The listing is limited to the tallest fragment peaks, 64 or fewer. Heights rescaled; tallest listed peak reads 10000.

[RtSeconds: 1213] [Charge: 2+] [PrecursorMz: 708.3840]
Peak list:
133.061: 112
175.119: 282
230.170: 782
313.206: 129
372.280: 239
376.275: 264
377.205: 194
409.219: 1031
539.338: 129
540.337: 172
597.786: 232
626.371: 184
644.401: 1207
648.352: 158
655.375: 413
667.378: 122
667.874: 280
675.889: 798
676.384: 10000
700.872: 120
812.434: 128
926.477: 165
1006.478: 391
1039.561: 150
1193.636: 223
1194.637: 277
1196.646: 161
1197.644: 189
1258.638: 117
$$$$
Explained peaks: 376.275 (y1 +K[+229.1629]), 539.338 (y2 +Y), 626.371 (y3 +S), 812.434 (y5 +GE), 926.477 (y6 +N), 1039.561 (y7 +I), 377.205 (b1 +[+229.1629]-M[+15.9949]), 540.337 (b3-CH4SO), 676.384 (precursor-CH4SO++), 230.170 (tag ion)
Best candidate: [+229.1629]-M[+15.9949]INGESYK[+229.1629], highly likely
Modifications: a TMT 6/10/11-plex tag on the N-terminus, oxidation on M1 and a TMT 6/10/11-plex tag on K8 | Mass error: +0.2 ppm | Measured neutral mass: 1414.753 Da | Specificity: one end was not made by the enzyme | Order not fixed by the main ion series: G4-E5

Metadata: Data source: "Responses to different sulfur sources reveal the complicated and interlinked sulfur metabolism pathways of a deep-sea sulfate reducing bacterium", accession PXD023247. The sample was taken from Oceanidesulfovibrio marinus. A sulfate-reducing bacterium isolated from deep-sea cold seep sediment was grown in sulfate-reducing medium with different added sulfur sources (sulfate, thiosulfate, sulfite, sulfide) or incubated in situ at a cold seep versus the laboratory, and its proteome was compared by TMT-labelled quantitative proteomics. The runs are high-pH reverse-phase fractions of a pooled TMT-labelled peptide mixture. Sample conditions: run type: fraction series; strain: CS1; material: cells. Cleaved with trypsin. Run on Q Exactive Plus, fragmented with HCD.